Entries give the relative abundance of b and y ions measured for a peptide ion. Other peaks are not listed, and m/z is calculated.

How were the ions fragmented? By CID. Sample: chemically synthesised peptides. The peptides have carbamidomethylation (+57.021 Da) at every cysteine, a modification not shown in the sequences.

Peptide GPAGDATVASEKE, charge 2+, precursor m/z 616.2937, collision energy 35
226.119 [7] "b(3)"; 276.155 [12] "y(2)"; 283.140 [2] "b(4)"; 331.671 [7] "y(6)^2+"; 398.167 [12] "b(5)"; 405.198 [21] "y(3)"; 469.204 [31] "b(6)"; 475.227 [10] "y(9)^2+"; 492.230 [24] "y(4)"; 503.738 [7] "y(10)^2+";
539.257 [5] "y(11)^2+"; 542.767 [100] "b(12)^2+"; 563.267 [36] "y(5)"; 570.252 [10] "b(7)"; 587.783 [7] "y(12)^2+"; 662.336 [14] "y(6)"; 669.320 [10] "b(8)"; 740.357 [12] "b(9)"; 763.383 [19] "y(7)"; 827.389 [10] "b(10)";
834.420 [19] "y(8)"; 949.447 [10] "y(9)"; 956.432 [24] "b(11)"; 1006.469 [21] "y(10)"; 1077.506 [12] "y(11)"; 1084.527 [17] "b(12)"

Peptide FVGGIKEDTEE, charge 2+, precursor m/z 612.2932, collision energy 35
247.144 [19] "b(2)"; 277.103 [2] "y(2)"; 301.687 [1] "b(6)^2+"; 304.166 [2] "b(3)"; 361.187 [3] "b(4)"; 375.661 [3] "y(6)^2+"; 378.151 [4] "y(3)"; 432.203 [1] "y(7)^2+"; 474.271 [17] "b(5)"; 489.225 [4] "y(9)^2+";
493.178 [2] "y(4)"; 538.759 [30] "y(10)^2+"; 622.220 [2] "y(5)"; 731.409 [4] "b(7)"; 750.315 [26] "y(6)"; 846.436 [7] "b(8)"; 863.399 [6] "y(7)"; 920.421 [6] "y(8)"; 947.483 [16] "b(9)"; 977.442 [100] "y(9)";
1076.526 [40] "b(10)"

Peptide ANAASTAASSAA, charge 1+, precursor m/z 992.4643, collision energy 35
328.162 [4] "b(4)"; 516.241 [4] "b(6)"; 578.278 [5] "y(7)"; 587.278 [11] "b(7)"; 658.315 [33] "b(8)"; 665.310 [7] "y(8)"; 736.347 [2] "y(9)"; 745.348 [44] "b(9)"; 832.380 [24] "b(10)"; 903.417 [100] "b(11)";
921.427 [5] "y(11)"

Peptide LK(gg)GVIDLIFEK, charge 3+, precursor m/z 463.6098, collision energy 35
147.113 [2] "y(1)"; 256.663 [2] "b(4)^2+"; 268.658 [9] "y(4)^2+"; 276.155 [6] "y(2)"; 313.205 [12] "b(5)^2+"; 325.200 [21] "y(5)^2+"; 356.229 [4] "b(2)"; 370.719 [31] "b(6)^2+"; 382.713 [24] "y(6)^2+"; 413.251 [36] "b(3)";
423.224 [100] "y(3)"; 427.261 [52] "b(7)^2+"; 439.255 [13] "y(7)^2+"; 483.803 [36] "b(8)^2+"; 512.319 [28] "b(4)"; 517.300 [1] "y(9)^2+"; 536.308 [74] "y(4)"; 557.337 [6] "b(9)^2+"; 621.858 [4] "b(10)^2+"; 625.403 [20] "b(5)";
638.369 [4] "y(10)^2+"; 649.392 [19] "y(5)"; 740.430 [35] "b(6)"; 764.419 [28] "y(6)"; 853.514 [23] "b(7)"; 877.503 [2] "y(7)"

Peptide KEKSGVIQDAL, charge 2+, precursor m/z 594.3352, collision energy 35
203.139 [4] "y(2)"; 258.145 [4] "b(2)"; 315.184 [6] "b(6)^2+"; 318.166 [2] "y(3)"; 371.727 [2] "b(7)^2+"; 386.240 [9] "b(3)"; 435.756 [8] "b(8)^2+"; 446.225 [11] "y(4)"; 473.272 [4] "b(4)"; 493.269 [100] "b(9)^2+";
528.788 [70] "b(10)^2+"; 530.293 [4] "b(5)"; 559.309 [11] "y(5)"; 629.362 [26] "b(6)"; 715.398 [1] "y(7)"; 742.446 [35] "b(7)"; 802.430 [5] "y(8)"; 870.504 [23] "b(8)"; 930.525 [10] "y(9)"; 985.531 [9] "b(9)";
1056.568 [2] "b(10)"; 1059.568 [17] "y(10)"

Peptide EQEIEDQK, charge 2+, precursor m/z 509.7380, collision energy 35
258.108 [3] "b(2)"; 275.171 [6] "y(2)"; 381.187 [2] "y(6)^2+"; 387.151 [2] "b(3)"; 390.198 [16] "y(3)"; 445.217 [2] "y(7)^2+"; 500.235 [100] "b(4)"; 519.241 [55] "y(4)"; 632.325 [9] "y(5)"; 744.305 [5] "b(6)";
761.368 [10] "y(6)"; 872.363 [2] "b(7)"